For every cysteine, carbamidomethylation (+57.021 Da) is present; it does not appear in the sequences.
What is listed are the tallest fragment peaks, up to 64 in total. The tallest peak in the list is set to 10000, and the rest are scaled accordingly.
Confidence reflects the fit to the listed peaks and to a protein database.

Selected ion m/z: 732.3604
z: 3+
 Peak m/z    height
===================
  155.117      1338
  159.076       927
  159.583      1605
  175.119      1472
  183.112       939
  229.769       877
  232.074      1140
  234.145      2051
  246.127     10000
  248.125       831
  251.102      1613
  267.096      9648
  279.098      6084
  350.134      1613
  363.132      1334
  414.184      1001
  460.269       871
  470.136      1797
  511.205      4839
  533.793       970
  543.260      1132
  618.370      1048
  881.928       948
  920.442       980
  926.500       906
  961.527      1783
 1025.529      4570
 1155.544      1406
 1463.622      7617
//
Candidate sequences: {"YDAFLVTNM[+15.9949]VPM[+15.9949]YPAFKR": 0.90}
PTMs: oxidation on M9 and oxidation on M12; Elemental formula: C102H151N23O27S2; Intensity explained: 27%; Bonds covered: 5 of 17; Protein: Autotaxin (ENPP2, Q13822); Measured neutral mass: 2194.059 Da
Peak annotations: 175.119 (y1); 251.102 (a2); 279.098 (b2); 350.134 (b3); 363.132 (int. TNM[+15.9949]); 618.370 (y5); 961.527 (y8-CH4SO); 1025.529 (y8)

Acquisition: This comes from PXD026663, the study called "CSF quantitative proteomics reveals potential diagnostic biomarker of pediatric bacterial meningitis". Sample: Homo sapiens. Sample details: material: cerebrospinal fluid. Protease used: trypsin. MS/MS acquired on Q Exactive. The software merged each recognised isotope cluster into one peak at charge 1.